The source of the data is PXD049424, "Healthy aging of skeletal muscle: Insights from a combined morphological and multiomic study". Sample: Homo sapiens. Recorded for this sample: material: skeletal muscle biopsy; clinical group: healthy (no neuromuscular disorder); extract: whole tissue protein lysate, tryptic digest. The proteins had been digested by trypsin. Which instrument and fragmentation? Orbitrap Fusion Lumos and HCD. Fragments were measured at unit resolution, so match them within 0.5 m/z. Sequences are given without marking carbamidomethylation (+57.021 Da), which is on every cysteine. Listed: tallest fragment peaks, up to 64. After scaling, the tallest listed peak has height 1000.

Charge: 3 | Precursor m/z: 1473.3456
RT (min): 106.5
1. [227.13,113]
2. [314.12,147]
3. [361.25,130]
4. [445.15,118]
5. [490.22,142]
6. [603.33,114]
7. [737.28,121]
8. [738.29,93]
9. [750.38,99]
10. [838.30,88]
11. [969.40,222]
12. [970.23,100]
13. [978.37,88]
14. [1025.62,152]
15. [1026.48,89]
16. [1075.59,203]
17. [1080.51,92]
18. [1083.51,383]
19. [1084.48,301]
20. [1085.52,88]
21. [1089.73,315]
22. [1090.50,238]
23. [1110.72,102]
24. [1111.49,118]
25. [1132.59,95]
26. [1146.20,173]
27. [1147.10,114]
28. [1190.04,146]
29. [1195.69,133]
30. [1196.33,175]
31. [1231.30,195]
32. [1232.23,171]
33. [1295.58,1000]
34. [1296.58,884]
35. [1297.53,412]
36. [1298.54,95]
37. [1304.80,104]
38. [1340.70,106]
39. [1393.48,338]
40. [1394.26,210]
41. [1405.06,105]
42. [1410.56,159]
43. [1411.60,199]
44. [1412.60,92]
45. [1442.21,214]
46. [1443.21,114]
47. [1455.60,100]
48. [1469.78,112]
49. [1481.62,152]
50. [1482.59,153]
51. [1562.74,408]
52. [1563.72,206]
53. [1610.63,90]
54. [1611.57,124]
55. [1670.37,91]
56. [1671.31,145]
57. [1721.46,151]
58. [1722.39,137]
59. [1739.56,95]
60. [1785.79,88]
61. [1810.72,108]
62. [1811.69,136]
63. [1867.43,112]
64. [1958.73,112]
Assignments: 361.25 is y3, 490.22 is y4, 603.33 is y5, 750.38 is y6, 1026.48 is y8, 1083.51 is y9, 1295.58 is y11, 1410.56 is y12, 1481.62 is y13, 1810.72 is y16, 1190.04 is y21^2+, 1455.60 is y26^2+, 1670.37 is y29^2+, 1785.79 is y31^2+, 978.37 is b8, 1089.73 is b18^2+, 1146.20 is b19^2+, 1195.69 is b20^2+, 1231.30 is b21^2+, 1304.80 is b22^2+, 1405.06 is b24^2+, 1610.63 is y14 or b28^2+, 1084.48 is y9 iso1, 1296.58 is y11 iso1, 1482.59 is y13 iso1, 1811.69 is y16 iso1
ID: LKPESMYETWEDDMDGIHIVAFAEEADPDGFEFLETLK (99%)
Elemental formula: C199H289N43O67S2; Calculated mass: 4416.9970 Da; Precursor mass error: +4.1 ppm; Intensity explained: 48%; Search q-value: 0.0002; Protein match: Calsequestrin-1 (CASQ1, P31415); Measured neutral mass: 4417.015 Da; Order taken from the database: L1-Y7, W10-D12, D13-I17, A23-E24, P28-D29, F31-E32, T36-K38